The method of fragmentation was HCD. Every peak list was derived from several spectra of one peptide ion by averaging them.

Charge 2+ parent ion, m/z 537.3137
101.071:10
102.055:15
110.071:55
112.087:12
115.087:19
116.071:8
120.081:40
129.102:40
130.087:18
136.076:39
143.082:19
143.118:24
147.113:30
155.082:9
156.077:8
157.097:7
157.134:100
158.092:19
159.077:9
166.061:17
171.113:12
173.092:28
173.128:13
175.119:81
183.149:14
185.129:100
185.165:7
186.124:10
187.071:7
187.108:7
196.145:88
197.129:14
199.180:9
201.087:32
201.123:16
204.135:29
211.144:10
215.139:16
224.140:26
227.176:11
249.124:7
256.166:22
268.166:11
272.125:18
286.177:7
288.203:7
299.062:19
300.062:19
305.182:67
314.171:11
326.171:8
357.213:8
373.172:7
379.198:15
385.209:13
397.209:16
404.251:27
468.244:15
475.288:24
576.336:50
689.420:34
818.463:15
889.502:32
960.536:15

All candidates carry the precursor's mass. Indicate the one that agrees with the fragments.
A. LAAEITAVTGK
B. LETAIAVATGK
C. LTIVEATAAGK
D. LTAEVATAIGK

A fits best.

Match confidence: 0.99
Fragment assignments:
* 102.055 = Imm-E
* 129.102 = y1-H2O
* 130.087 = y1-NH3
* 147.113 = y1
* 157.134 = a2
* 185.129 = b2
* 186.124 = y2-H2O
* 187.108 = y2-NH3
* 204.135 = y2
* 256.166 = b3
* 268.166 = internal-ITA-H2O
* 272.125 = internal-AAE
* 286.177 = internal-ITA
* 305.182 = y3
* 314.171 = internal-AEI
* 357.213 = a4
* 385.209 = b4
* 404.251 = y4
* 475.288 = y5
* 576.336 = y6
* 689.420 = y7
* 818.463 = y8
* 889.502 = y9
* 960.536 = y10